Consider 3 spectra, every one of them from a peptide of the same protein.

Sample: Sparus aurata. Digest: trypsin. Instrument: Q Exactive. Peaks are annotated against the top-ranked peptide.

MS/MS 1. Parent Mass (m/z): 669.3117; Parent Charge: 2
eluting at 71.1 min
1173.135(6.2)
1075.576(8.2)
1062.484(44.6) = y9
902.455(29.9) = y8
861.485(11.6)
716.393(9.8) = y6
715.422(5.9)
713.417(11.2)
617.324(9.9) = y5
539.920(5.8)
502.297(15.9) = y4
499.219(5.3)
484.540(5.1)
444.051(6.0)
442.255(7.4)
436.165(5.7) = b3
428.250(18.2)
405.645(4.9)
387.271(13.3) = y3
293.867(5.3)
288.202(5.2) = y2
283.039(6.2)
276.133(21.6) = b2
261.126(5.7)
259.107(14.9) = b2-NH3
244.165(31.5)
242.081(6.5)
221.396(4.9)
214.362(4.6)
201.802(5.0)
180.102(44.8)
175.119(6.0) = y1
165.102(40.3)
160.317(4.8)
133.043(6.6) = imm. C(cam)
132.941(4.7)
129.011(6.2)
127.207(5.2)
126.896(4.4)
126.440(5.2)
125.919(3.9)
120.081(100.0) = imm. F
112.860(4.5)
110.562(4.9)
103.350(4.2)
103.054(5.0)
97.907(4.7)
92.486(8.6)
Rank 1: FQC(+57.02)GEVDDVLR (99%)

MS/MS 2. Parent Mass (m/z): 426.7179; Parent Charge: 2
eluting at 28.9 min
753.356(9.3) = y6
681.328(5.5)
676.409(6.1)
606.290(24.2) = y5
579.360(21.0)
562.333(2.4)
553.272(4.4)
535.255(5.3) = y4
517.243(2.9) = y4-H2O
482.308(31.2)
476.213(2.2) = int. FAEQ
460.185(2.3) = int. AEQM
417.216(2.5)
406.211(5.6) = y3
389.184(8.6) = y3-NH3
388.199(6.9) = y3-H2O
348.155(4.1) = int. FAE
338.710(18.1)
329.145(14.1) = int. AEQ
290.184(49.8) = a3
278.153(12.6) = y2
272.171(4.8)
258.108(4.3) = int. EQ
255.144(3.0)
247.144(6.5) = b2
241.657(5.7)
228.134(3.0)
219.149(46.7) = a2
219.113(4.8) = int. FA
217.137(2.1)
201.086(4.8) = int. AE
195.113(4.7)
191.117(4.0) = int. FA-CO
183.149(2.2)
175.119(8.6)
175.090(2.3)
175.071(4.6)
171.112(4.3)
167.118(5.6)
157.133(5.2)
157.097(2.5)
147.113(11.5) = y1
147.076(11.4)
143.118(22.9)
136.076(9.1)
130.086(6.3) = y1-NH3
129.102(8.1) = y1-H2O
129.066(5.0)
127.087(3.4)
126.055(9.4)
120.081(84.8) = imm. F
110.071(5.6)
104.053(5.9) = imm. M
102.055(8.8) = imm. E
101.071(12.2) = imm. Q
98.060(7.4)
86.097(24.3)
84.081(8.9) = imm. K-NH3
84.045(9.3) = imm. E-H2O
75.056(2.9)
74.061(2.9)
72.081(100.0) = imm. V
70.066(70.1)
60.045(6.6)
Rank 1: VFAEQMK (99%)

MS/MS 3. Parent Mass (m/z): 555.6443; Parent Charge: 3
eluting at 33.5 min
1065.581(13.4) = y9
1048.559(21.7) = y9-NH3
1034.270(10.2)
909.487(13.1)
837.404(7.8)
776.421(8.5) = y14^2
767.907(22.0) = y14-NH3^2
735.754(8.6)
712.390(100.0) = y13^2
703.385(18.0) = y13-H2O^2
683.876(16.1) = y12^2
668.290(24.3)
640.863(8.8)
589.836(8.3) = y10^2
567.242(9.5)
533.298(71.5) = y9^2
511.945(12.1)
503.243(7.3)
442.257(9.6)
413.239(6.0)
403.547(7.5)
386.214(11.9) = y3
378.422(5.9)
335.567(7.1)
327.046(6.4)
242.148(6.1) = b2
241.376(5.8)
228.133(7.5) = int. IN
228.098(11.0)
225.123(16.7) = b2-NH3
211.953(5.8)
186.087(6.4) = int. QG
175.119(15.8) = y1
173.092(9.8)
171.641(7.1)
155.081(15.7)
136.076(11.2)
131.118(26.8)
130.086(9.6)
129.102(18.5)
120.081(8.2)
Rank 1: IQGSTIPINQARPNR (99%)

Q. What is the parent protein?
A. Aldehyde dehydrogenase 1 family member L1 (ALDH1L1, A0A671UEE5).

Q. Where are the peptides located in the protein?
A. VFAEQMK (342-348), IQGSTIPINQARPNR (588-602), FQCGEVDDVLR (863-873).

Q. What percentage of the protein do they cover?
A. Coverage: 33 of 950 residues, 3%.